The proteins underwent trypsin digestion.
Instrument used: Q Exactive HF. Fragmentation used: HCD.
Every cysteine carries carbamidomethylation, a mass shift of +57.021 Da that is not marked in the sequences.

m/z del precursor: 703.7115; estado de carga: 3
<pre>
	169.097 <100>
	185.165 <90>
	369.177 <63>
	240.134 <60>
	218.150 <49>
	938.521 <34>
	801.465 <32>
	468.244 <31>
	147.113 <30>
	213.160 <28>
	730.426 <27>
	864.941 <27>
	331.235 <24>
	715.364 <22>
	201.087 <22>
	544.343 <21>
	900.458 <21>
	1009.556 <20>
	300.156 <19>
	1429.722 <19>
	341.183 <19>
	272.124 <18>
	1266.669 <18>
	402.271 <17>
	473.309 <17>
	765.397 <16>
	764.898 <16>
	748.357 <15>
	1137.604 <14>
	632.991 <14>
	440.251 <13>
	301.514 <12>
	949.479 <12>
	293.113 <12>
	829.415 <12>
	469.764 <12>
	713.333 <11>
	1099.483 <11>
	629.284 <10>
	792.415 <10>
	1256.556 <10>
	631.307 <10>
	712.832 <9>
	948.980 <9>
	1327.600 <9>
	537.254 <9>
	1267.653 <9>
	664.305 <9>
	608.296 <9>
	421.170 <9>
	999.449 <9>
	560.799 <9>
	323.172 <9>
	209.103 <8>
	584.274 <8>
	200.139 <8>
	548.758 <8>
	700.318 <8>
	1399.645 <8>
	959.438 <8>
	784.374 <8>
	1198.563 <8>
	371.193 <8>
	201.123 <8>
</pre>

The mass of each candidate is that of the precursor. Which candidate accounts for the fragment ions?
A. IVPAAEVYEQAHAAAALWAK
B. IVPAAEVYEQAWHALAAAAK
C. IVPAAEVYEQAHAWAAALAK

The peptide is IVPAAEVYEQAHAWAAALAK (C).

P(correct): 0.99
Marked peaks: 147.113: y(1), 169.097: internal PA, 185.165: a(2), 200.139: y(2)-H2O, 201.087: internal AE, 201.123: y(2)-NH3, 209.103: internal AH, 213.160: b(2), 218.150: y(2), 240.134: internal PAA, 272.124: internal AAE, 293.113: internal YE, 300.156: internal AEV, 331.235: y(3), 369.177: internal PAAE, 371.193: internal AAEV, 402.271: y(4), 421.170: internal YEQ, 468.244: internal PAAEV, 469.764: y(9)++, 473.309: y(5), 544.343: y(6), 560.799: y(11)-NH3++, 631.307: internal PAAEVY, 632.991: y(18)+++, 715.364: y(13)++, 730.426: y(7), 764.898: y(14)++, 765.397: y(14)++ iso1, 801.465: y(8), 829.415: y(15)++, 864.941: y(16)++, 900.458: y(17)++, 938.521: y(9), 948.980: y(18)++, 949.479: y(18)++ iso1, 1009.556: y(10), 1266.669: y(12), 1429.722: y(13)